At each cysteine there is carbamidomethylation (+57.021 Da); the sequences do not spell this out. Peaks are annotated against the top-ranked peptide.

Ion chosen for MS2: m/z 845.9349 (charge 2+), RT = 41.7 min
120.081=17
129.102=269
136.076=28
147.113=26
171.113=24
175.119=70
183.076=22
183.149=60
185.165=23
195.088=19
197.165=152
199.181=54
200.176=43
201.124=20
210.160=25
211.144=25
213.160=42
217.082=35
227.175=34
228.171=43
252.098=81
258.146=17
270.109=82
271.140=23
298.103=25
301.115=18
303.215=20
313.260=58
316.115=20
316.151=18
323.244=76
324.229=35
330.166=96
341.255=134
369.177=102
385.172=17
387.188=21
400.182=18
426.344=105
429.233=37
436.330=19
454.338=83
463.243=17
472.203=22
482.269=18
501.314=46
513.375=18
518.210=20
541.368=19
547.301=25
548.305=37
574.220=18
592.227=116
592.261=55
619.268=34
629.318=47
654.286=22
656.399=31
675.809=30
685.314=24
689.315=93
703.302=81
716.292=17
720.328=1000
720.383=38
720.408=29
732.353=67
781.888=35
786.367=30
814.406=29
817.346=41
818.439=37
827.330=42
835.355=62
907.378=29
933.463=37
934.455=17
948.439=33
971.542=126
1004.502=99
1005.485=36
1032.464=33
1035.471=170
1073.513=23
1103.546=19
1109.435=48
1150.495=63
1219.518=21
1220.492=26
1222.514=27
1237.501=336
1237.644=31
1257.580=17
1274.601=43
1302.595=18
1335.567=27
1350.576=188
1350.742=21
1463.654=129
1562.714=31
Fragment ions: y_1 at 147.113; y_2 at 303.215; y_3 at 463.243; y_5 at 720.328; y_6 at 835.355; y_7 at 948.439; y_8 at 1035.471; y_9 at 1150.495; y_10++ at 619.268; y_11++ at 675.809; y_12++ at 732.353; y_13++ at 781.888; b_2 at 228.171; b_3 at 341.255; b_4 at 454.338; b_5 at 541.368; b_6 at 656.399; b_9 at 971.542; y_1-H2O at 129.102; y_5-NH3 at 703.302; y_6-H2O at 817.346; y_10-H2O at 1219.518; y_10-NH3 at 1220.492; b_2-H2O at 210.160; b_2-NH3 at 211.144; b_3-H2O at 323.244; b_3-NH3 at 324.229; b_4-H2O at 436.330; a_2 at 200.176; a_3 at 313.260; a_4 at 426.344; a_5 at 513.375; VL-CO internal at 185.165; LI-CO internal at 199.181; IS internal at 201.124; VL internal at 213.160; LI internal at 227.175; ISD internal at 316.151; LISD internal at 429.233; PCCR internal at 574.220
Interpretation: KVLISDSLDPCCRK - very strong
Modified residues: only the fixed ones; Chemical formula: C70H123N21O23S2; Matched intensity: 51%; Protein: D-3-phosphoglycerate dehydrogenase (PHGDH, O43175); Residues: 8-21; Species: Homo sapiens; Observed mass: 1689.855 Da

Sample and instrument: Taxonomy: Homo sapiens. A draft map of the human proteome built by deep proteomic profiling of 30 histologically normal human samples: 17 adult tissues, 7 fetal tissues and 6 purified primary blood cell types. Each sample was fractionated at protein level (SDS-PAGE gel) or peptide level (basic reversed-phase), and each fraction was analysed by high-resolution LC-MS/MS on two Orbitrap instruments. Sample conditions: clinical group: histologically normal; time: fetal; material: liver; extract: basic reversed-phase peptide fractionation; method: basic reversed-phase fractionation, LTQ Orbitrap Elite; fraction: 05. The peptides result from digestion with trypsin. The fragmentation method was HCD.